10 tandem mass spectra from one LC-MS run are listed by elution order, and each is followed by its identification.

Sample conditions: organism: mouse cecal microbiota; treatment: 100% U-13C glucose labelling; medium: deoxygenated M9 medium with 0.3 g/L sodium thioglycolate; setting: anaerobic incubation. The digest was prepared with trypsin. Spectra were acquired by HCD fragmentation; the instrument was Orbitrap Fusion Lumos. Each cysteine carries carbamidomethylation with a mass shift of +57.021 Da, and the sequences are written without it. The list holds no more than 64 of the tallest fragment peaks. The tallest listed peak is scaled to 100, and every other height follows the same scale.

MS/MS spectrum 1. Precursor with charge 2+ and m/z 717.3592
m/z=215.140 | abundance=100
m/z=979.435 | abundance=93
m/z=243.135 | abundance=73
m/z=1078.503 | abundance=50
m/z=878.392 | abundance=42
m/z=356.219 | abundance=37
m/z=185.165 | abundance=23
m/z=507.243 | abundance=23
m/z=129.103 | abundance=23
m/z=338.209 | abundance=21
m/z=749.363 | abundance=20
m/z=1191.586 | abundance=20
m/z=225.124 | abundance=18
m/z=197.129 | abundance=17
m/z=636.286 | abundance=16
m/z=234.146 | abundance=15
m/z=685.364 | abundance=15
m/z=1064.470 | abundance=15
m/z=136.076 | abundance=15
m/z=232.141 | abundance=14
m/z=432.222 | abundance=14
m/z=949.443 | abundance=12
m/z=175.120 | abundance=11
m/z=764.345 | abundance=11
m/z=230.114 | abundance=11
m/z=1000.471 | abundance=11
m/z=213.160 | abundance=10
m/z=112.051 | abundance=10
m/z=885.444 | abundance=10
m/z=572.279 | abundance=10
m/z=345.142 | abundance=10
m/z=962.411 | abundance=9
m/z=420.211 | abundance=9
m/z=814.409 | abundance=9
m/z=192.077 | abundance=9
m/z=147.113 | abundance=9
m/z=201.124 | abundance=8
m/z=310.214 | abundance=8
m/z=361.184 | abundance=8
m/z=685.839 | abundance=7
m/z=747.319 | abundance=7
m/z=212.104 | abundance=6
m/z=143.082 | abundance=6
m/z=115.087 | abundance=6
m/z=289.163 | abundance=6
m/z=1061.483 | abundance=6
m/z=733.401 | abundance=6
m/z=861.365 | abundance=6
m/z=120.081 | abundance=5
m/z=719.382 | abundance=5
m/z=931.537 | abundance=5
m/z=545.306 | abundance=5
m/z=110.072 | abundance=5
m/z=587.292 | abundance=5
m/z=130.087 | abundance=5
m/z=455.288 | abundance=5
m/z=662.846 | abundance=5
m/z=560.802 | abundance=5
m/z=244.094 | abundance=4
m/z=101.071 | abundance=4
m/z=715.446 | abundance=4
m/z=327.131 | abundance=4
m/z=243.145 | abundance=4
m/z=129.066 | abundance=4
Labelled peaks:
215.14 a2+
979.44 y9+
243.14 b2+
1078.50 y10+
878.39 y8+
356.22 b3+
185.17 internal-IV-CO
507.24 y5+
129.10 y1-H2O+
338.21 b3-H2O+
1191.59 y11+
225.12 b2-H2O+
636.29 y6+
234.15 y2+
764.35 y7+
213.16 internal-IV
345.14 internal-QES
962.41 y9-NH3+
420.21 y4+
147.11 y1+
201.12 internal-VT
747.32 y7-NH3+
1061.48 y10-NH3+
861.37 y8-NH3+
587.29 y11-H2O++
130.09 y1-NH3+
455.29 b4+
101.07 immonium Q
327.13 internal-QES-H2O
Match: EIIVTNQESGESK, 99%
Chemical formula: C59H100N16O25; Mass error: -0.5 ppm; Order taken from the database: E1-I2, G10-E11

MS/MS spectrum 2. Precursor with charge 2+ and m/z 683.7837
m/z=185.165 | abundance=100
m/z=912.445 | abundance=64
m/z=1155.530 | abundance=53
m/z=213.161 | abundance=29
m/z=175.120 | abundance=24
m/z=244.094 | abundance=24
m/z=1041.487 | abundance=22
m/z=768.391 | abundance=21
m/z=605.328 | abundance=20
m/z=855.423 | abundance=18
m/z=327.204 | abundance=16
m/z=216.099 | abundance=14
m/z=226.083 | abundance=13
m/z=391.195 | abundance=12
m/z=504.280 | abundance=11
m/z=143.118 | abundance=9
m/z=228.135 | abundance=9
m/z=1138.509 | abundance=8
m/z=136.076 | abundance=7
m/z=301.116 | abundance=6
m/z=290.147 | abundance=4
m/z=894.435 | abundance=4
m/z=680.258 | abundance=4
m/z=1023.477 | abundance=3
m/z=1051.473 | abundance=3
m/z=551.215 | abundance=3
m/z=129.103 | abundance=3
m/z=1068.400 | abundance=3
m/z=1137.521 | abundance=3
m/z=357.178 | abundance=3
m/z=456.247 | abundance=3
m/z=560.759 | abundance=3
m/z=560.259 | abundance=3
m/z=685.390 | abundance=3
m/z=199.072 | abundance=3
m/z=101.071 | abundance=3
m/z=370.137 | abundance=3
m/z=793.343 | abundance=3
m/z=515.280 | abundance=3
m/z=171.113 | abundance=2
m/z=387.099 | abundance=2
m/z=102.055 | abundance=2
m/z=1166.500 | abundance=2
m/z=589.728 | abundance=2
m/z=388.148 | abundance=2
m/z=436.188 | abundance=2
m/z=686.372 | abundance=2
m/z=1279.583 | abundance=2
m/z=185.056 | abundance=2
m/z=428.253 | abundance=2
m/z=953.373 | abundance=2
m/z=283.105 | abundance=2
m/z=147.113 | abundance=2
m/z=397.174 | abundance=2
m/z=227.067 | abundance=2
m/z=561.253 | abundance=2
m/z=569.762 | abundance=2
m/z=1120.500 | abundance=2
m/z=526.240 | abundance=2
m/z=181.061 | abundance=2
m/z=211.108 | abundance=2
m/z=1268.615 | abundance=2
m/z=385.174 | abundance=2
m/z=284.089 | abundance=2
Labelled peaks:
143.12 a2+
680.26 y5+
551.22 y4+
129.10 y1-H2O+
1068.40 y8+
101.07 immonium Q
793.34 y6+
171.11 b2+
102.06 immonium E
589.73 y9-H2O++
436.19 y3+
953.37 y7+
147.11 y1+
397.17 y6++
Match: GLQDCLEDCEK, 90%
Chemical formula: C53H87N15O23S2; Mass error: -0.9 ppm; Order taken from the database: G1-L2, C9-E10
Likely also present: VINEGSYTLTDR [z=2] - y1+ 175.12, b2+ 213.16, y2+ 290.15, b3+ 327.20, y3+ 391.20, b4+ 456.25, y4+ 504.28, y5+ 605.33, y6+ 768.39, y7+ 855.42, y8+ 912.45, y9+ 1041.49, y10+ 1155.53, y11+ 1268.62

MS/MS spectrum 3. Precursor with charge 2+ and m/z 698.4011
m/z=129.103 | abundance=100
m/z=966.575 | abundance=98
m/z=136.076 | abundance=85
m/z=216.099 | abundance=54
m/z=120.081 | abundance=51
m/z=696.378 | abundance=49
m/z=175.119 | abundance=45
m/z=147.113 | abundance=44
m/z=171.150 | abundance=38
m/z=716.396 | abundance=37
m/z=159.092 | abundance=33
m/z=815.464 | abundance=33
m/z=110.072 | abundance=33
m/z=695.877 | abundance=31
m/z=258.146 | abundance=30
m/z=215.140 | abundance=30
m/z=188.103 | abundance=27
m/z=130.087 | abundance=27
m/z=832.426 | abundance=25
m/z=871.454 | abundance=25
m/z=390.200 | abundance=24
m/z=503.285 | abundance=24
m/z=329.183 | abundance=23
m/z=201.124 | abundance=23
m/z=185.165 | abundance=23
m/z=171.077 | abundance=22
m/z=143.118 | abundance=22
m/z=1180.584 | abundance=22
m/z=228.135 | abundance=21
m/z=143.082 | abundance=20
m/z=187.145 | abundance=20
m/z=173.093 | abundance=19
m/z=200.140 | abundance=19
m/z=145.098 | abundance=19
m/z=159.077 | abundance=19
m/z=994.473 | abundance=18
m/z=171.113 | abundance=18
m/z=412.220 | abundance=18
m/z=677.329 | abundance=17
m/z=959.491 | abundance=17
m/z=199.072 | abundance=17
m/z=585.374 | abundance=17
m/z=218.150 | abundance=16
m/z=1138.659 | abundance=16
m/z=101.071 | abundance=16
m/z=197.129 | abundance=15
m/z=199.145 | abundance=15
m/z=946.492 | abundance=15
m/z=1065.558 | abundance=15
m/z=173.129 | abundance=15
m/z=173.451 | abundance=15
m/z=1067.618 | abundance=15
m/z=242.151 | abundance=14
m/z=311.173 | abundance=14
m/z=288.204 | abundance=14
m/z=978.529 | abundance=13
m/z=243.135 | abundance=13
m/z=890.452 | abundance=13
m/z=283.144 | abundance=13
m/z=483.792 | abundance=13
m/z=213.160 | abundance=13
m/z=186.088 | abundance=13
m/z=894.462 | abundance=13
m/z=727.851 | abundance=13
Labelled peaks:
966.58 y9+
175.12 y1+
258.15 b3+
329.18 b4+
159.08 b2+
412.22 b5-H2O+
585.37 y5+
1138.66 y11+
1067.62 y10+
311.17 b4-H2O+
483.79 y9++
Match: TGVATPNAVLTPVR, 90%
Chemical formula: C61H106N18O19; Mass error: -0.4 ppm; Order taken from the database: T1-G2, P6-V9, L10-V13
Likely also present: NTDSYVNVLGGEK [z=2] - y1+ 147.11, b2+ 216.10, y4+ 390.20, y5+ 503.29, y7+ 716.40, y8+ 815.46, y9+ 978.53, y10+ 1065.56, y11+ 1180.58

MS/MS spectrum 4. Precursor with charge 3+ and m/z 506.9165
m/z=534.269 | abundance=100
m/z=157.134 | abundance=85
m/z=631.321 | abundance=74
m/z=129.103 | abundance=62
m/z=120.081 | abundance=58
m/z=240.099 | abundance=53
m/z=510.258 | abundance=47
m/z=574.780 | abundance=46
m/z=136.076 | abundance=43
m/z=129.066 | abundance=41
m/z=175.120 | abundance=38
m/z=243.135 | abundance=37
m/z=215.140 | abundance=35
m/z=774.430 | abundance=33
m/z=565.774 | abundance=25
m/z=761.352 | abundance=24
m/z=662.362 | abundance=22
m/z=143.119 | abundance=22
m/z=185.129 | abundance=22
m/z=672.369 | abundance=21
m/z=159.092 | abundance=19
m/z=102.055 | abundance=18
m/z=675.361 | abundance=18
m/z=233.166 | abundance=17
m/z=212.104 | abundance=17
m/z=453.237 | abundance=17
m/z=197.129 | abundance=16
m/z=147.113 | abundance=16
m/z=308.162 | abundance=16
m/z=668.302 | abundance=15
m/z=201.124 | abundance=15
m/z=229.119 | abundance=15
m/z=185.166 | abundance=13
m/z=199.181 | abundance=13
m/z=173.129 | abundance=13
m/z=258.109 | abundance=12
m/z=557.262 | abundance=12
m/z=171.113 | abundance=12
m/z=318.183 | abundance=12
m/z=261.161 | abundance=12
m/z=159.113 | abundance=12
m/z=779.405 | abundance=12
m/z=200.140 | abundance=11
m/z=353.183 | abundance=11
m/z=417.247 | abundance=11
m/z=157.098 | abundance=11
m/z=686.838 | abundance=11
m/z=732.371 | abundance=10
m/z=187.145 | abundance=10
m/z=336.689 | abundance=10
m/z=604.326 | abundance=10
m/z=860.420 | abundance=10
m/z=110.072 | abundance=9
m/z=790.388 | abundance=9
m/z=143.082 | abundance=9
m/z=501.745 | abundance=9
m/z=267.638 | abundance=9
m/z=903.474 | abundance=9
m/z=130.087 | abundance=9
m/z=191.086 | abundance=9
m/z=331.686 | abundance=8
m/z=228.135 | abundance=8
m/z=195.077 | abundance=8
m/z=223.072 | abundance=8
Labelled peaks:
534.27 y4+
631.32 y10++
120.08 immonium F
240.10 b2-H2O+
510.26 y8++
574.78 y9++
175.12 y1+
243.14 internal-LE
215.14 internal-LE-CO
565.77 y9-H2O++
662.36 y5+
159.09 immonium W
102.06 a1+
453.24 y7++
258.11 b2+
353.18 b3-H2O+
686.84 y11-NH3++
501.75 y8-NH3++
267.64 y4++
331.69 y5++
Match: EQLENGWKPFDR, 99%
Chemical formula: C68H99N19O21; Mass error: +0.9 ppm; Order taken from the database: E1-Q2, G6-W7, P9-D11

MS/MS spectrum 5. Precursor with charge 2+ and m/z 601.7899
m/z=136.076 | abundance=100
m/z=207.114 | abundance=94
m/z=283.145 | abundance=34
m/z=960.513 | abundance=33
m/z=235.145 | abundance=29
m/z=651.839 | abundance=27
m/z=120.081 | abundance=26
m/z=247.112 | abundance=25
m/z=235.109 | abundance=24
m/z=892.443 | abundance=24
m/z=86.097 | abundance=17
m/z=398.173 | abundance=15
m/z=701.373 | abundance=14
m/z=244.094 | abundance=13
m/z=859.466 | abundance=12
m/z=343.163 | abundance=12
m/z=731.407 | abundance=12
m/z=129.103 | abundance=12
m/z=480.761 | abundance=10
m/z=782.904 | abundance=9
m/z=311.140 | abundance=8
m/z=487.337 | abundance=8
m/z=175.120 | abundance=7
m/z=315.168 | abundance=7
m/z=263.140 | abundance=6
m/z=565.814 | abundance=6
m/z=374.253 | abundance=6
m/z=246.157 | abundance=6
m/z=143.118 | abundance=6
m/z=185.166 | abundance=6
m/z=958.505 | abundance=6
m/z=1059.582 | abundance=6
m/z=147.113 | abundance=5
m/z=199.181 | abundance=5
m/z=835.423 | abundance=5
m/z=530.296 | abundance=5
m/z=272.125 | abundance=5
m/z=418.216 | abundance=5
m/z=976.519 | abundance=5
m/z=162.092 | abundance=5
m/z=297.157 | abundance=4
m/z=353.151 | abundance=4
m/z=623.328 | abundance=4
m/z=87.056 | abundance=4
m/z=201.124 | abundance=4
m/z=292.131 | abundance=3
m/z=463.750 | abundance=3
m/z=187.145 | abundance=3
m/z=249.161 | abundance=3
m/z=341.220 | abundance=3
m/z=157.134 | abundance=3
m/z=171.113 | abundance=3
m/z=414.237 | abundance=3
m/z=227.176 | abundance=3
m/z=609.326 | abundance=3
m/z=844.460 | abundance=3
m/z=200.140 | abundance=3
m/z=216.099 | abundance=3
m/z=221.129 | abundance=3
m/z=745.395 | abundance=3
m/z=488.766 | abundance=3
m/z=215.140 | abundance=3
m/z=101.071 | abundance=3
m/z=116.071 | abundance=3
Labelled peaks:
136.08 immonium Y
283.15 a2+
120.08 immonium F
892.44 y8+
86.10 immonium L/I
129.10 y1-H2O+
311.14 b2+
147.11 y1+
835.42 y7+
418.22 y7++
609.33 y5+
Match: YFGPEGELYK, 90%
Chemical formula: C58H79N11O17; Mass error: -0.2 ppm; Order taken from the database: Y1-F2, P4-E5, G6-Y9
Likely also present: SFYVGDAVTQEDIKAR [z=3] - y1+ 175.12, b2+ 235.11, y2+ 246.16, y3+ 374.25, b3+ 398.17, y4+ 487.34, y6+ 731.41, y7+ 859.47, y8+ 960.51, y9+ 1059.58

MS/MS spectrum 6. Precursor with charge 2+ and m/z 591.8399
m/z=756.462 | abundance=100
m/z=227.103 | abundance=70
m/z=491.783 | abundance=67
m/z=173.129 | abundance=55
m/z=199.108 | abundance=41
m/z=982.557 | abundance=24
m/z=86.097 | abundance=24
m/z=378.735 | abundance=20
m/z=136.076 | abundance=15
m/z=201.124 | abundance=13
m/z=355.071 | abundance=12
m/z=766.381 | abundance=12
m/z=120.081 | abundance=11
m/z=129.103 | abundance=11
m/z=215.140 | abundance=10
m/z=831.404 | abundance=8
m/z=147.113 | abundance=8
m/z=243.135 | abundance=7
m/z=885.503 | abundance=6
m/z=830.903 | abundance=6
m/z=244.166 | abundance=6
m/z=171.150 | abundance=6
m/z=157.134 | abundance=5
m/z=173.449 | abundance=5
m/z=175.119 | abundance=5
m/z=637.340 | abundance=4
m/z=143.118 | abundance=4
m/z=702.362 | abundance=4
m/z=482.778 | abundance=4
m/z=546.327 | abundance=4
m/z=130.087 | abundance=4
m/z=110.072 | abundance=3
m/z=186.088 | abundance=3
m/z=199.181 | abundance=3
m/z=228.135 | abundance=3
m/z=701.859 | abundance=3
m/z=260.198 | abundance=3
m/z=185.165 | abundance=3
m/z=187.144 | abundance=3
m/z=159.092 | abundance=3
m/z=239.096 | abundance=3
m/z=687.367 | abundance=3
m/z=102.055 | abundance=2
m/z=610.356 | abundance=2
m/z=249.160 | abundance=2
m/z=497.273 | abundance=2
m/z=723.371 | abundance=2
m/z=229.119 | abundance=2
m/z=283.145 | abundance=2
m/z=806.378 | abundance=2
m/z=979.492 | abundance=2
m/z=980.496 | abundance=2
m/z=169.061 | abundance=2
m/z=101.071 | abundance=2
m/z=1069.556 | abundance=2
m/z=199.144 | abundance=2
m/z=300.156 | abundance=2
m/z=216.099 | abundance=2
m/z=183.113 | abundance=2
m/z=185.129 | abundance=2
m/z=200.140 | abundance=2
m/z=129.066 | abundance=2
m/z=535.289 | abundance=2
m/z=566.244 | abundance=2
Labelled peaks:
756.46 y7+
227.10 internal-PE
491.78 y9++
173.13 a2+
199.11 internal-PE-CO
982.56 y9+
86.10 immonium L/I
378.74 y7++
201.12 b2+
129.10 y1-H2O+
147.11 y1+
885.50 y8+
157.13 internal-AL-CO
482.78 y9-H2O++
546.33 y5+
130.09 y1-NH3+
228.14 internal-IN
260.20 y2+
102.06 immonium E
610.36 internal-PINTAL
497.27 internal-PINTA
216.10 internal-NT
183.11 b2-H2O+
185.13 internal-AL
200.14 internal-IN-CO
Match: SLPEPINTALK, 99%
Chemical formula: C53H91N13O17; Mass error: -0.3 ppm; Order taken from the database: S1-L2, P5-I6, N7-A9

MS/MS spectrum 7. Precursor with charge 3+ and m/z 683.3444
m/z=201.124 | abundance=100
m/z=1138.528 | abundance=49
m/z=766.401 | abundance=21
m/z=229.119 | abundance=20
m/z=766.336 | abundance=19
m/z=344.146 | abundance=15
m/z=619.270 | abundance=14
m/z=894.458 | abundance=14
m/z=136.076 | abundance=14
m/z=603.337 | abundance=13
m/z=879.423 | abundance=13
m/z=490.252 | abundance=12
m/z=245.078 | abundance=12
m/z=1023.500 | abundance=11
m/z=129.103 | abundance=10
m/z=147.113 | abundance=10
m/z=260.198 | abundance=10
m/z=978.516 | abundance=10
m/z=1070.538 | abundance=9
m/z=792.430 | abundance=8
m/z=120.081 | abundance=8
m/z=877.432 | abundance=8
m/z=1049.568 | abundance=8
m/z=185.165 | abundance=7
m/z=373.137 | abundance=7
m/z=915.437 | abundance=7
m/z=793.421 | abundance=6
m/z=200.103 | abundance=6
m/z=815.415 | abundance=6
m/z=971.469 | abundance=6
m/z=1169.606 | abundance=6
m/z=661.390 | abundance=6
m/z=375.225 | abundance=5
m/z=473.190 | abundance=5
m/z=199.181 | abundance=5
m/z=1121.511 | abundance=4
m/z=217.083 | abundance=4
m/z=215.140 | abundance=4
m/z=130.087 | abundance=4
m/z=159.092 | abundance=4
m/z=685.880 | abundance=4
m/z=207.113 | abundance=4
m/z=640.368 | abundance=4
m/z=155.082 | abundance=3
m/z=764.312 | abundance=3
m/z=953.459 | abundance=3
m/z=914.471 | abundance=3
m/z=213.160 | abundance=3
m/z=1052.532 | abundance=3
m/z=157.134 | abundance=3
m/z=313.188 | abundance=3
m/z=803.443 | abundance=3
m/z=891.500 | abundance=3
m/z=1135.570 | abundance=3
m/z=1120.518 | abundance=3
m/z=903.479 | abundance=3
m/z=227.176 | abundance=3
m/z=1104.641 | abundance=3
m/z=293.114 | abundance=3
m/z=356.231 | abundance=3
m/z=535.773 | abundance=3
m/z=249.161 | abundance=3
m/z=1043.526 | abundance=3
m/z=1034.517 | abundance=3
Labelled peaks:
766.34 y7+
619.27 y6+
879.42 y8+
129.10 y1-H2O+
147.11 y1+
1070.54 b10+
120.08 immonium F
971.47 b9+
1169.61 b11+
130.09 y1-NH3+
953.46 b9-H2O+
1052.53 b10-H2O+
535.77 b10++
Match: EETTGKPDLVVIFGNEDGK, 90%
Chemical formula: C89H142N22O33; Mass error: +0.2 ppm; Order taken from the database: E1-L9, G14-G18
Likely also present: DIDEQYLDDIK [z=2] - b2+ 229.12, y2+ 260.20, b3+ 344.15, y3+ 375.23, b4+ 473.19, y4+ 490.25, y5+ 603.34, b6+ 764.31, y6+ 766.40, y7+ 894.46, y8+ 1023.50, y9+ 1138.53

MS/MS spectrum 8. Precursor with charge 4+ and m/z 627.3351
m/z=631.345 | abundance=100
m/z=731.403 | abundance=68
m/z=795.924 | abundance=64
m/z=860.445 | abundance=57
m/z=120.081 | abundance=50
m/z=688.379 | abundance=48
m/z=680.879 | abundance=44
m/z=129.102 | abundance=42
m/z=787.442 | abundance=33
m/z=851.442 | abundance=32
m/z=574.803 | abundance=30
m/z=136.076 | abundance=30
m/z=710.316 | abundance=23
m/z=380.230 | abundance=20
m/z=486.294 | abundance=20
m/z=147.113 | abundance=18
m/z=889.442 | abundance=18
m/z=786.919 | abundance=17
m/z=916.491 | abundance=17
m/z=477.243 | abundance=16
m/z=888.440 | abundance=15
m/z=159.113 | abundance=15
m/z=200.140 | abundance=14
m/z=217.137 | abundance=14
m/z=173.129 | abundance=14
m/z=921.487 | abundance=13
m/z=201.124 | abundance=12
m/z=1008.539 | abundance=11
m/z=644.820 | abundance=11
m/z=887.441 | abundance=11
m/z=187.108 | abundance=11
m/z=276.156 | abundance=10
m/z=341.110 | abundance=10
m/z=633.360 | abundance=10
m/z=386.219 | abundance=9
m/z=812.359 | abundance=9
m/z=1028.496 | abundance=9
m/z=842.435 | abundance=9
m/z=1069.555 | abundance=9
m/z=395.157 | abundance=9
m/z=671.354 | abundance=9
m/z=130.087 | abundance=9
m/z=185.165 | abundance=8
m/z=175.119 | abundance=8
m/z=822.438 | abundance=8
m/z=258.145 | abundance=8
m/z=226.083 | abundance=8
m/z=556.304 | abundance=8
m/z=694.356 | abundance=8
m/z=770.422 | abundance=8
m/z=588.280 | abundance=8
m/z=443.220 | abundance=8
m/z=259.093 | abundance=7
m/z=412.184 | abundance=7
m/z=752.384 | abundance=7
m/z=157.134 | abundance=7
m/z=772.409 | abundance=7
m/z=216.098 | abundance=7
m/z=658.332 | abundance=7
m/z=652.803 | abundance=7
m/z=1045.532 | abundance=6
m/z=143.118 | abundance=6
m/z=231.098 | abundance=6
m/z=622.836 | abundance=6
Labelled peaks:
731.40 y12++
795.92 y13++
860.45 y14++
120.08 immonium F
688.38 b7+
680.88 y11++
129.10 y1-H2O+
787.44 b8+
851.44 y14-H2O++
574.80 y9++
486.29 y4+
147.11 y1+
786.92 y13-H2O++
916.49 b9+
200.14 b2+
173.13 internal-TV-CO
201.12 internal-TV
276.16 y2+
633.36 y5+
671.35 b7-NH3+
130.09 y1-NH3+
258.15 y2-H2O+
770.42 b8-NH3+
259.09 internal-EE
1045.53 b10+
231.10 internal-ET
622.84 parent-H2O++++
Match: AKLNFGGVEETVITREEFPLEK, 99%
Chemical formula: C113H180N28O36; Mass error: -0.1 ppm; Order taken from the database: A1-K2, L3-G7, V12-I13, T14-E17, P19-L20

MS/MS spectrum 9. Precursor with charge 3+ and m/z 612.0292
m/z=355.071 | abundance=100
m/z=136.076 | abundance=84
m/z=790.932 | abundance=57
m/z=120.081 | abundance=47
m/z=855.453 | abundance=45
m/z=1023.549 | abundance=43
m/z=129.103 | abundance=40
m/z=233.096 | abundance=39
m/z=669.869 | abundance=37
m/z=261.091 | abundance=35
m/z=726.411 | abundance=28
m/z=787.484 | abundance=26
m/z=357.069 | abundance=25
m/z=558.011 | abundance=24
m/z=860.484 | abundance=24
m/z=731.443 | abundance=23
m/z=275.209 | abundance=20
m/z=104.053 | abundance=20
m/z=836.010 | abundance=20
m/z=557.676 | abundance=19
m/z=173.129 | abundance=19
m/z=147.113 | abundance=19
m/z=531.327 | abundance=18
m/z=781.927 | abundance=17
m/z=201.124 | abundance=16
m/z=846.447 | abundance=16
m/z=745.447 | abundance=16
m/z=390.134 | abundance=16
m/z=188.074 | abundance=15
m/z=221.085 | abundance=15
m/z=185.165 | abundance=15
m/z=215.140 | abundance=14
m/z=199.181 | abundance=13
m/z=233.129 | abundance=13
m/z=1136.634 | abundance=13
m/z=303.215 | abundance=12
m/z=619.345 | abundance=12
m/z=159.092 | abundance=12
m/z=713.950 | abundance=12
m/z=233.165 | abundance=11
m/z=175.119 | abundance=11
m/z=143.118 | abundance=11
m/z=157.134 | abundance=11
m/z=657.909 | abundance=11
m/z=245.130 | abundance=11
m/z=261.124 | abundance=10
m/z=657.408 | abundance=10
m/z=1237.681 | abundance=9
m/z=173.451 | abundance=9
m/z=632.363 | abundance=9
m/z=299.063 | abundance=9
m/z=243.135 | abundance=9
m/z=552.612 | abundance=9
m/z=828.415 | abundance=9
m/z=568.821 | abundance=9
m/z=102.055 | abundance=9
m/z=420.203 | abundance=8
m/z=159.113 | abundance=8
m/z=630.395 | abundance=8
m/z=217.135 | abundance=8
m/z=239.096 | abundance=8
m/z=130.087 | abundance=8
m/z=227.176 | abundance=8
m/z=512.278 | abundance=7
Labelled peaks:
136.08 immonium Y
120.08 immonium F
129.10 y1-H2O+
787.48 y13++
558.01 y14+++ isotope
275.21 y2+
836.01 y14++
557.68 y14+++
147.11 y1+
745.45 y6+
233.13 a2+
713.95 y12++
657.91 y11++ isotope
261.12 b2+
657.41 y11++
632.36 y5+
102.06 immonium E
130.09 y1-NH3+
Match: YPFLLIDKVIEIDKK, 99%
Chemical formula: C89H144N18O23; Mass error: +0.3 ppm; Order taken from the database: L5-V9, E11-D13

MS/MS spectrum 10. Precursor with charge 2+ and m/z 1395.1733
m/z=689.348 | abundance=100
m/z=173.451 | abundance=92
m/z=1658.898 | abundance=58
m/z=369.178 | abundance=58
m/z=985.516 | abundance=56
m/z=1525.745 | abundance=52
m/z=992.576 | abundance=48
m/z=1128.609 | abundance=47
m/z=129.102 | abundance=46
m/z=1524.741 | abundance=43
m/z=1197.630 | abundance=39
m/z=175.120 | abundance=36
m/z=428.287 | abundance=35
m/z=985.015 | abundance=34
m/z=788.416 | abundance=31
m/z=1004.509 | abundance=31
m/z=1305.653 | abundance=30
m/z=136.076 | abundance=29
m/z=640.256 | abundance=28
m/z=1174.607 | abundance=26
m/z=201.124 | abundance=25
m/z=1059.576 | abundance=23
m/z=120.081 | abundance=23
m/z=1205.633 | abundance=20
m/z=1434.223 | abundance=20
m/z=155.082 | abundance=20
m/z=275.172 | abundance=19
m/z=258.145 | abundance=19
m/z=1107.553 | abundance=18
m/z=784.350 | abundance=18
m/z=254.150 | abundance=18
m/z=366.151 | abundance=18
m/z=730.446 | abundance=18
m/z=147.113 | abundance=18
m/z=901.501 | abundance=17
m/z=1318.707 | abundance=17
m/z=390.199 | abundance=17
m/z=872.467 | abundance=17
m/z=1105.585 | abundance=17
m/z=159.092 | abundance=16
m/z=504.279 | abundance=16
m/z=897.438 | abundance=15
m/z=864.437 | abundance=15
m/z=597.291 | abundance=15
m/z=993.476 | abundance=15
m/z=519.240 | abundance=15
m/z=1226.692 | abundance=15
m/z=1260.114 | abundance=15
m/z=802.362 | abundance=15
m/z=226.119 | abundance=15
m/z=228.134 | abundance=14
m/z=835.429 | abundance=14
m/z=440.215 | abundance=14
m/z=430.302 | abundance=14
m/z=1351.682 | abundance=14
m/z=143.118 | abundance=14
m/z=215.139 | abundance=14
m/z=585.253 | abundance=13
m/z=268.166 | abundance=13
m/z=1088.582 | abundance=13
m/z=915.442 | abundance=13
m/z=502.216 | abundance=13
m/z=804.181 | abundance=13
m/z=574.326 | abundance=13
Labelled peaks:
689.35 y6+
985.52 y9-NH3+
129.10 y1-H2O+
788.42 y7+
201.12 b2+
1059.58 y10+
275.17 y2+
258.15 y2-NH3+
784.35 b9-H2O+
147.11 y1+
901.50 y8+
390.20 y3+
159.09 immonium W
897.44 b10-H2O+
519.24 y4+
802.36 b9+
585.25 b6-H2O+
915.44 b10+
502.22 y4-NH3+
Match: TVTDGEAAGIVNGNWMNGTLVGIEDQK, 90%
Chemical formula: C118H189N33O43S; Mass error: -0.6 ppm; Order taken from the database: T1-V2, T3-G9, V11-N17, G18-T19, G22-I23